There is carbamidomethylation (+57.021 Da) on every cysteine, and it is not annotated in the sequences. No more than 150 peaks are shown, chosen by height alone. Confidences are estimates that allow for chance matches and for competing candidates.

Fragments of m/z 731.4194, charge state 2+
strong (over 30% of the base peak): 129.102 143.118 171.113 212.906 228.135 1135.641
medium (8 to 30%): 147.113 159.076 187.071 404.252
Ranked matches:
- GLGVGEVGYLITGVK: 0.90
Mods: none; Backbone bonds with an ion: 5 of 14; Neutral mass: 1460.824 Da; Residues the ladder does not order: G1-L2, G5-I11, T12-V14
Annotation:
ion	m/z
y1-H2O	129.102
a2	143.118
y1	147.113
internal TG	159.076
b2	171.113
internal GE	187.071
b3	228.135
y4	404.252
y11	1135.641

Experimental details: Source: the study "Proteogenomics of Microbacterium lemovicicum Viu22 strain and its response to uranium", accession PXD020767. The sample was obtained from Microbacterium sp. LEw-1055. The sample was digested using trypsin. The measurements were made on Q Exactive HF.